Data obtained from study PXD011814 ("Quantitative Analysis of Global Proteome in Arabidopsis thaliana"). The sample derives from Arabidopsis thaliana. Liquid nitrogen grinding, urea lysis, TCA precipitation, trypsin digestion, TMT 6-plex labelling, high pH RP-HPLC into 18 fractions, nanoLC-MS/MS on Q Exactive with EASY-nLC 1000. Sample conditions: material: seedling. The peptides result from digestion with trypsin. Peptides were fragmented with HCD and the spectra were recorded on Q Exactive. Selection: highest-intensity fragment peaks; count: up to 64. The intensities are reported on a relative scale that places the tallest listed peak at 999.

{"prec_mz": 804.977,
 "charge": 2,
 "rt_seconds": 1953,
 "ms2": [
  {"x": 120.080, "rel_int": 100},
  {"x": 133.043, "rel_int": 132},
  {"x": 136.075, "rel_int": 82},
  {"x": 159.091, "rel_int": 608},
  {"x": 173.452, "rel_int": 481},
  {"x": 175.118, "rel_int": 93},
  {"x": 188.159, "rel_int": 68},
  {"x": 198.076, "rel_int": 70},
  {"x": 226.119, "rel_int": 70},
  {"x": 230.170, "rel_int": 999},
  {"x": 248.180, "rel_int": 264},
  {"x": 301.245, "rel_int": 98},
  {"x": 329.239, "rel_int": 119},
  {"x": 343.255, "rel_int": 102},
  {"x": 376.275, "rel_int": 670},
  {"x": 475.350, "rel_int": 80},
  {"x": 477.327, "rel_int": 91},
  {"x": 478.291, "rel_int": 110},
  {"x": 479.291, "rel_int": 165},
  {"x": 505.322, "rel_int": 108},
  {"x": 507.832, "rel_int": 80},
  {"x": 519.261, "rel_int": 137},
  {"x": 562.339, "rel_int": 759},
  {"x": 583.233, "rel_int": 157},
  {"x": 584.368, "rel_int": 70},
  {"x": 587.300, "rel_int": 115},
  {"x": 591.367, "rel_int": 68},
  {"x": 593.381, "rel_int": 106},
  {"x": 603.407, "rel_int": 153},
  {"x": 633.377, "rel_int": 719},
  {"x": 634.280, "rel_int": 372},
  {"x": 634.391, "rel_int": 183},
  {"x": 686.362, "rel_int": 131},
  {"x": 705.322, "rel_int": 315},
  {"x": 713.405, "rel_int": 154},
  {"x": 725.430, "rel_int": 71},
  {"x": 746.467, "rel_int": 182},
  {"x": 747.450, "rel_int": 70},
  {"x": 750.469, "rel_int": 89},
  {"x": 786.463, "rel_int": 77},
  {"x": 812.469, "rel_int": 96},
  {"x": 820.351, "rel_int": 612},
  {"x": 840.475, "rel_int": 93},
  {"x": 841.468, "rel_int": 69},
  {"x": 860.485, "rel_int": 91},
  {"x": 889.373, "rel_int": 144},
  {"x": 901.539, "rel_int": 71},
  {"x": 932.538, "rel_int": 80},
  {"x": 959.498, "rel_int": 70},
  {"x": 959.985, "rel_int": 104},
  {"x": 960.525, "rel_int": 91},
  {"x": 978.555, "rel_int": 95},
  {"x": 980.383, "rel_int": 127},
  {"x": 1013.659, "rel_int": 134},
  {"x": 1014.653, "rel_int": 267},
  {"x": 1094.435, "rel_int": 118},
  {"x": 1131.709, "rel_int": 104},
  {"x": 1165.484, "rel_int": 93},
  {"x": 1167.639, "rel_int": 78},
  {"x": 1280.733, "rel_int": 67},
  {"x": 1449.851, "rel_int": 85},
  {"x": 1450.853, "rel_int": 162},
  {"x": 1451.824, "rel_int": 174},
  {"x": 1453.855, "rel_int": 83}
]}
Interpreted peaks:
y_1 +K(+229.16) 376.275
y_4 +GGL 603.407
y_5 +F 750.469
y_9 1167.639
y_10 +I 1280.733
b_1 +(+229.16)-V 329.239
b_6-H2O 841.468
a_1 301.245
F immonium 120.080
C(cam) immonium 133.043
intact tag 230.170
Plausible peptides:
1) (+229.16)-VIC(+57.02)GSLFGGLK(+229.16) (prob. 90%)
Mods: a TMT 6/10/11-plex tag on the N-terminus, carbamidomethylation on C3 and a TMT 6/10/11-plex tag on K11 | Intensity explained: 22% | Bonds covered: 5 of 10 | Precursor neutral mass: 1607.939 Da | Residues the ladder does not order: C3-L6, G8-L10